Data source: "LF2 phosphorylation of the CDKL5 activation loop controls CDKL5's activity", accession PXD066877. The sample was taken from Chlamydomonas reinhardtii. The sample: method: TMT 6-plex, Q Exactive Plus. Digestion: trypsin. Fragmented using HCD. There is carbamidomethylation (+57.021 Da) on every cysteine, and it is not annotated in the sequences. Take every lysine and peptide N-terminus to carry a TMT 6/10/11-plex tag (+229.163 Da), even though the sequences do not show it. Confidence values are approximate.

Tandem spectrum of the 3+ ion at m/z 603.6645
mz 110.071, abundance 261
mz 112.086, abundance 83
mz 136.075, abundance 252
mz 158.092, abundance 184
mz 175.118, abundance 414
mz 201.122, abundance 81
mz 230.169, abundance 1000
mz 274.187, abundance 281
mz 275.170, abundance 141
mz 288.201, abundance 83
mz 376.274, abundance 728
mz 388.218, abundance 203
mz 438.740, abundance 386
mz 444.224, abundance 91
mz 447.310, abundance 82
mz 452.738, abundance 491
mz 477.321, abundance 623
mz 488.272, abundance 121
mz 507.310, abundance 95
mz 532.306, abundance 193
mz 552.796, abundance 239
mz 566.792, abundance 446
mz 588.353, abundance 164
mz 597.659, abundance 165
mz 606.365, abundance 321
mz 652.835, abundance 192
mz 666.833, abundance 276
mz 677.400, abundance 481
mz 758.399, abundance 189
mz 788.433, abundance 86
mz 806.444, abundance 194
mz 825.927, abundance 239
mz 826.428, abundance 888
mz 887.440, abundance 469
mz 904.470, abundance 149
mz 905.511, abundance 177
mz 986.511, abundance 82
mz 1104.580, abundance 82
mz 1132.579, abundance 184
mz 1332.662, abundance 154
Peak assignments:
y1 +K: 376.27
y2 +T: 477.32
y3 +E: 606.37
y4 +A: 677.40
y5 +E: 806.44
y6 +V: 905.51
b2²⁺ +YR: 275.17
b4²⁺ +PE: 388.22
b5 +E: 904.47
b5²⁺: 452.74
b7 +VE: 1132.58
b7²⁺: 566.79
b9 +AE: 1332.66
b9²⁺: 666.83
y3-H2O: 588.35
y5-H2O: 788.43
b2-NH3: 532.31
b4-NH3: 758.40
b5-NH3: 887.44
b5-NH3²⁺: 444.22
b6-NH3: 986.51
a7: 1104.58
p-H2O³⁺: 597.66
immonium R-NH3: 112.09
immonium Y: 136.08
cleaved tag: 230.17
Peptide: YRPEEVEAETK (secure, 99%)
PTMs: only the fixed ones | Share of listed intensity explained: 68% | Bond coverage: 8 of 10 | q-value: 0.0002 | Taxon: Chlamydomonas reinhardtii